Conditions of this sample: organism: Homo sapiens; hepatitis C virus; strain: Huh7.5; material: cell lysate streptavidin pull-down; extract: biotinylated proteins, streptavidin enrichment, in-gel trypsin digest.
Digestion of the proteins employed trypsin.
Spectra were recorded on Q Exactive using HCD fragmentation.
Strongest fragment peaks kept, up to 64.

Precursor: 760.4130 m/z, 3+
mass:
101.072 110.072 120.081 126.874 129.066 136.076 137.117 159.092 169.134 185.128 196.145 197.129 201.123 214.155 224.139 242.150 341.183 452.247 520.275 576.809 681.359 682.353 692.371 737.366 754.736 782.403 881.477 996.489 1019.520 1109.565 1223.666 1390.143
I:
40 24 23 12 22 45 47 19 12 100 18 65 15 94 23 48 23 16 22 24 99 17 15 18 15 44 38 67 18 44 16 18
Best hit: QIIDQDK(+8)HALLDVTPNAVDR(+10), probability 0.90
Molecular formula: C85[13C]12H161N23[15N]6O33; Calculated mass: 2278.2036 Da; Mass error: +5.9 ppm; Cleavages seen: 7 of 19; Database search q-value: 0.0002; Residues whose order the peaks leave open: Q1-I2, I3-L10, P15-D19
Fragment ions: 185.128 y1 +R(+10) | 681.359 y6 | 341.183 y6 2+ | 782.403 y7 +T | 881.477 y8 +V | 996.489 y9 +D | 1109.565 y10 +L | 1019.520 y18 2+ | 242.150 b2 +QI | 224.139 b2-H2O | 452.247 b4-H2O | 520.275 b9-H2O 2+ | 576.809 b10-H2O 2+ | 101.072 a1 | 214.155 a2 | 754.736 precursor-NH3 3+ | 201.123 internal VT | 110.072 Imm-H